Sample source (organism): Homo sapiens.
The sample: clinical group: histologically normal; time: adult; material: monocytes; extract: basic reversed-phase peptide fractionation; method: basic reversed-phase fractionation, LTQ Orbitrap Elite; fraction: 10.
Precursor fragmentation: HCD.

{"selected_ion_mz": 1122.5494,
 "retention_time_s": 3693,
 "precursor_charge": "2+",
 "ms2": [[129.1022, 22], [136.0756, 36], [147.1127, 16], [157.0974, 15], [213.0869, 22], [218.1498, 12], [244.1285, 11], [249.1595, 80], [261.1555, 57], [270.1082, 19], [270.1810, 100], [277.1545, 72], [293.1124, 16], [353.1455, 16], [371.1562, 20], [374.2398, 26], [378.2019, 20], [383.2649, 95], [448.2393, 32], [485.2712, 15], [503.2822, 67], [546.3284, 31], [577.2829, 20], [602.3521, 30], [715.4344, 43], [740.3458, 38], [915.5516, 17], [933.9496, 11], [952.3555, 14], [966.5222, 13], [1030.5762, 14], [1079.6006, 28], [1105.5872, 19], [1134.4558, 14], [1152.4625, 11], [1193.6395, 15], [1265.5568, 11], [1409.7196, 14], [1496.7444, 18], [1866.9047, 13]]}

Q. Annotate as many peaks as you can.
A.
147.1127: y1 +K
261.1555: y2 +N
374.2398: y3 +I
503.2822: y4 +E
602.3521: y5 +V
715.4344: y6 +L
915.5516: y8 +SI
1030.5762: y9 +D
1193.6395: y10 +Y
1409.7196: y12 +SE
1496.7444: y13 +S
1866.9047: y17
933.9496: y17++
277.1545: b2 +YL
378.2019: b3 +T
129.1022: y1-H2O
244.1285: y2-NH3
485.2712: y4-H2O
249.1595: a2
213.0869: int. PD
270.1082: int. PDG
293.1124: int. EY
371.1562: int. TPDG
136.0756: imm Y

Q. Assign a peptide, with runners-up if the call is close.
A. YLTPDGTSSEYDSILVEINK
Confidence: 99%

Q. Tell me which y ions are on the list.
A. y1, y2, y3, y4, y5, y6, y8, y9, y10, y12, y13 and y17.

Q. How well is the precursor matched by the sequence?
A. The calculated m/z is 1122.5495, so the error is -0.1 ppm.

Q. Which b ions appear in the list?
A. b2 and b3.